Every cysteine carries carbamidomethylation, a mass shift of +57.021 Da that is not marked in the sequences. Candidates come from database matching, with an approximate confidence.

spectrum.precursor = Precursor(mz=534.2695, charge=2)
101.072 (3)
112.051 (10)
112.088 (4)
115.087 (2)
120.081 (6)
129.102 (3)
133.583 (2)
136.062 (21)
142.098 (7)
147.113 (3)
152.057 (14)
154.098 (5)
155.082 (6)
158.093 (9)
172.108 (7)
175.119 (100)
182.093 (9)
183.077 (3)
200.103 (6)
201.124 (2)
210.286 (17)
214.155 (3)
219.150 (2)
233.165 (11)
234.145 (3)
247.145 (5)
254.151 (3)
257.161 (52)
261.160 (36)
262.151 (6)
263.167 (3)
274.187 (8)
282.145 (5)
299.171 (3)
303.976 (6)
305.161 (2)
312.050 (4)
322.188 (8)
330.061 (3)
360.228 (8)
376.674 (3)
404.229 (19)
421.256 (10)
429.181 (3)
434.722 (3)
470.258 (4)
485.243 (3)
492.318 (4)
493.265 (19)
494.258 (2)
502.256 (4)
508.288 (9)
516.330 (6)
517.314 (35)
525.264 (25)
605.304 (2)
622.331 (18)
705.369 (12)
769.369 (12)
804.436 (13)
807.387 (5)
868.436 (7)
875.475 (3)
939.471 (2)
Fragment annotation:
m/z 101.07: a1
m/z 112.09: R-NH3 immonium
m/z 120.08: F immonium
m/z 158.09: y1-NH3
m/z 172.11: a2
m/z 175.12: y1
m/z 182.09: b2-H2O
m/z 183.08: b2-NH3
m/z 200.10: b2
m/z 219.15: VF-CO internal
m/z 247.15: VF internal
m/z 282.15: b3-NH3
m/z 299.17: b3
m/z 305.16: y2-NH3
m/z 322.19: y2
m/z 376.67: y6-NH3^2
m/z 404.23: y3-NH3
m/z 421.26: y3
m/z 429.18: b4-NH3
m/z 434.72: y7^2
m/z 508.29: y4
m/z 525.26: parent-H2O^2
m/z 605.30: y5-NH3
m/z 622.33: y5
m/z 705.37: y6-CH4SO
m/z 769.37: y6
m/z 804.44: y7-CH4SO
m/z 868.44: y7
m/z 875.48: y8-CH4SO
m/z 939.47: y8
Ranked matches:
1. QAVM(+15.99)NSVFR [0.99]
Mods: oxidation on M4 | Monoisotopic mass: 1066.5230 Da | Error: +1.4 ppm | Share of listed intensity explained: 50% | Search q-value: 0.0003 | Source protein: RNA-binding protein 7 (Rbm7, Q9CQT2) | Residues: 144-152 | Species: Mus musculus | Precursor neutral mass: 1066.524 Da | Stretches of unproven order: none

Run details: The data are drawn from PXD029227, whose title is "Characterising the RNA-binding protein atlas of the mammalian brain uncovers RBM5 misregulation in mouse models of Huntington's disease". Biological source: Mus musculus. The study develops brain-pCLAP, a UV cross-linking and oligo(dT) pull-down workflow that identifies RNA-binding proteins and their RNA-binding regions in mouse brain. In these runs, one hemisphere of each wild-type mouse brain was UV cross-linked and the other was left un-cross-linked as background control. Four mice were used. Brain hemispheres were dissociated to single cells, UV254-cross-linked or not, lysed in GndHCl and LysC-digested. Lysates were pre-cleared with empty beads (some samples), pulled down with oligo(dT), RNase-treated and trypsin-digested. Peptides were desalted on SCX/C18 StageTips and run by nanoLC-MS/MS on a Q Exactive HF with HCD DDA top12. Sample details: material: brain hemisphere dissociated cells; genotype: wild type (R6/2 littermate); treatment: UV cross-linked (254 nm); extract: oligo(dT) pull-down of RNA-bound peptides; method: Q Exactive HF, C18 nanoLC, DDA. Digestion of the proteins employed trypsin. Ions fragmented via HCD.